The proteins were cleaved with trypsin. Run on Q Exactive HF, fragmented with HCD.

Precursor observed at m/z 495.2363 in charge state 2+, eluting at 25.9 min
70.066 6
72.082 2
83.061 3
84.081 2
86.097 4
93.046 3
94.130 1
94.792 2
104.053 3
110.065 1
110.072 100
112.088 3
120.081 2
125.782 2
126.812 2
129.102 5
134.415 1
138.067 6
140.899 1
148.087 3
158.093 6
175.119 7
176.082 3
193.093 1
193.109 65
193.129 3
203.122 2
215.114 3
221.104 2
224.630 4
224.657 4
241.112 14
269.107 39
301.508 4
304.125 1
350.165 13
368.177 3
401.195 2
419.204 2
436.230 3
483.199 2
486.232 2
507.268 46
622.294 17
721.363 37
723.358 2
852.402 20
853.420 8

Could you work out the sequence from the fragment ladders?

The precursor has m/z 495.2363 and charge 2+, which gives a neutral mass of 988.458 Da.

The y ladder begins at 19.018 (water plus a proton) and is read from the C-terminus:
y1 175.119: +156.101 = R
y? 436.230: +261.111 = a gap that could be F + N
y? 507.268: +71.038 = A
y? 622.294: +115.026 = D
y? 721.363: +99.069 = V
y? 852.402: +131.039 = M
Subtracting the last y ion from MH+: 137.06 = H

b series, reading in from the N-terminus, initial value a proton (1.007):
b2 269.107: +268.100 = a gap that could be H + M
b3 368.177: +99.070 = V
b4 483.199: +115.022 = D

So far the sequence reads HMVDA(261.111 Da)R, with masses in place of the unread parts.

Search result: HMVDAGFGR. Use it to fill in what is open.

GFG accounts for the 261.111 gap (calc. 261.111).
The whole peptide comes to 988.455 Da, against 988.458 measured.

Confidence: secure
Assignments:
m/z 72.082: V immonium
m/z 104.053: M immonium
m/z 110.072: H immonium
m/z 112.088: R-NH3 immonium
m/z 120.081: F immonium
m/z 158.093: y1-NH3+
m/z 175.119: y1+
m/z 215.114: y2-NH3+
m/z 241.112: a2+
m/z 269.107: b2+
m/z 350.165: b3-H2O+
m/z 368.177: b3+
m/z 419.204: y4-NH3+
m/z 436.230: y4+
m/z 483.199: b4+
m/z 486.232: precursor-H2O++
m/z 507.268: y5+
m/z 622.294: y6+
m/z 721.363: y7+
m/z 852.402: y8+